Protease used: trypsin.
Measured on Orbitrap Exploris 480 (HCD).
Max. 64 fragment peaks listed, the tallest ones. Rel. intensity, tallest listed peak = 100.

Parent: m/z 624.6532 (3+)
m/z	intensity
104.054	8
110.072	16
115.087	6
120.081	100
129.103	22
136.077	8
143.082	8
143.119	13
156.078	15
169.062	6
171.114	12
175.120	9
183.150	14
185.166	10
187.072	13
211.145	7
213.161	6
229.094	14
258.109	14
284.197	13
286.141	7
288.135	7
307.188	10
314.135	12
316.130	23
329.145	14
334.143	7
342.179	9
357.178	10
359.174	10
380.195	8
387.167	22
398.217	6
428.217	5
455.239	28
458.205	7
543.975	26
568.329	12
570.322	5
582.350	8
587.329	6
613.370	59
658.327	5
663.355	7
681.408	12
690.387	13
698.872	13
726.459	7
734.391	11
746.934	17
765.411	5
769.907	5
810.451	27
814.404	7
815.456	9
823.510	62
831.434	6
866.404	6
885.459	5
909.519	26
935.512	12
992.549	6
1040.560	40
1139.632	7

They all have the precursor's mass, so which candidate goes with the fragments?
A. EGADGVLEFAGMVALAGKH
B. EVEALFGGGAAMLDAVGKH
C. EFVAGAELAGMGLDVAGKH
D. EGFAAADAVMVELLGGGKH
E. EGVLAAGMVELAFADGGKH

D, that is, EGFAAADAVMVELLGGGKH. Matched b and y ions stand at 3 for A, 1 for B, 1 for C, 16 for D and 4 for E.

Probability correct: 0.99
Peak assignments: 104.054 -> immonium M; 110.072 -> immonium H; 115.087 -> internal-AA-CO; 120.081 -> immonium F; 143.082 -> internal-AA; 143.119 -> internal-AV-CO; 156.078 -> y1; 169.062 -> b2-H2O; 171.114 -> internal-AV; 187.072 -> b2; 258.109 -> internal-AAD; 284.197 -> internal-LLG; 286.141 -> internal-DAV; 316.130 -> b3-H2O; 329.145 -> internal-AAAD; 334.143 -> b3; 357.178 -> internal-ADAV; 387.167 -> b4-H2O; 398.217 -> y4; 455.239 -> y5; 458.205 -> b5-H2O; 568.329 -> y6; 570.322 -> y11^2+; 663.355 -> y13^2+; 681.408 -> y7; 698.872 -> y14^2+; 734.391 -> y15^2+; 769.907 -> y16^2+; 810.451 -> y8; 909.519 -> y9; 1040.560 -> y10; 1139.632 -> y11
Another precursor seems to contribute: NNILGYVGAFPIPEVIR [z=3] - 175.120 -> y1; 229.094 -> b2; 342.179 -> b3; 613.370 -> y5; 726.459 -> y6; 823.510 -> y7